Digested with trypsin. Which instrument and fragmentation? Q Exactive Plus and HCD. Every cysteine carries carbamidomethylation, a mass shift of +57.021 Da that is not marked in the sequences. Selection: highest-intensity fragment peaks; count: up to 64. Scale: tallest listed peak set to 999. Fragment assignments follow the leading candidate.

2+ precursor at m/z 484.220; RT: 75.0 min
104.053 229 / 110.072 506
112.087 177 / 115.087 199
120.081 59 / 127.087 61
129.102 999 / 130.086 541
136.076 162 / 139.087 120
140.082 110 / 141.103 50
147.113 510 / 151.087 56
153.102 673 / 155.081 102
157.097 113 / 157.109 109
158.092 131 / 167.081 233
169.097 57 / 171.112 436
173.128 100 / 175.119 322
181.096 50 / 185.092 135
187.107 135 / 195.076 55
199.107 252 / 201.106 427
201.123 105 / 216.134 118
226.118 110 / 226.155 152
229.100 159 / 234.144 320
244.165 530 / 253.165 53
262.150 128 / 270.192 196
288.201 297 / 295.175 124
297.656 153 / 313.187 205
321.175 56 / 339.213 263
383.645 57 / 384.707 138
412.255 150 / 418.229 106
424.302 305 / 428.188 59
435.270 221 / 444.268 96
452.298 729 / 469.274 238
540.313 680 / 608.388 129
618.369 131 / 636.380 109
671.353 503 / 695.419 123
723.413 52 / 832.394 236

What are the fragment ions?
147.113 y1, 244.165 y2, 199.107 b2, 129.102 y1-H2O, 130.086 y1-NH3, 226.155 y2-H2O, 313.187 y3-H3PO4, 412.255 y4-H3PO4, 469.274 y5-H3PO4, 540.313 y6-H3PO4, 671.353 y7-H3PO4, 384.707 y8-H3PO4++, 181.096 b2-H2O, 171.112 a2, 104.053 M immonium

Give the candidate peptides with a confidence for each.
TPMAGVS[Phospho]PK
How sure: 0.99

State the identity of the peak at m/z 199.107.
m/z 199.107 is due to b2, that is, the first 2 residues (TP), charge 1+.